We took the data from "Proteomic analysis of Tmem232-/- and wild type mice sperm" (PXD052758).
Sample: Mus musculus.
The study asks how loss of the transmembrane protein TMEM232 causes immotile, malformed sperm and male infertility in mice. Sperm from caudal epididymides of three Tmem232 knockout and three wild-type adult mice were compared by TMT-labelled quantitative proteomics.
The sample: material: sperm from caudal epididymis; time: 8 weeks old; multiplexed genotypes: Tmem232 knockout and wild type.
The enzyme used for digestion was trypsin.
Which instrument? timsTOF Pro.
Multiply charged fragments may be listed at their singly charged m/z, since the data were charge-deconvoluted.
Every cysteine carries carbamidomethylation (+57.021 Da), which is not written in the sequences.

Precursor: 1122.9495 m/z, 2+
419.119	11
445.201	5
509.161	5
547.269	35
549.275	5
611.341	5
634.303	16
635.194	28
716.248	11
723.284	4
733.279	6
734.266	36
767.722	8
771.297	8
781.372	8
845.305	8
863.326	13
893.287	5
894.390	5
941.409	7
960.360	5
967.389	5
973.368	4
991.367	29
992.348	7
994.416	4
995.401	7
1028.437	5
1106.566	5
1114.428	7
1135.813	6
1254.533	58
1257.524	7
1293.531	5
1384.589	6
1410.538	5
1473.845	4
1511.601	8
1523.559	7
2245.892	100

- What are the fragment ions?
  547.269 y5 | 634.303 y6 | 781.372 y7 | 941.409 y8 | 1028.437 y9 | 1254.533 y11 | 419.119 b3 | 635.194 b5 | 734.266 b6 | 991.367 b8 | 716.248 b6-H2O | 845.305 b7-NH3 | 973.368 b8-H2O | 1114.428 parent-NH3++

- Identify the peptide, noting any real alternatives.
  * EECSEVQEPESCFSPESSK	very strong, 99%

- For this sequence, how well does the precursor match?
  By calculation the m/z is 1122.9490, which means an error of +0.4 ppm.

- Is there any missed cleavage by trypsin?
  Zero missed sites.

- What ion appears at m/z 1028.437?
  Peak at m/z 1028.437, assigned y9: the last 9 residues (SCFSPESSK), charge 1+.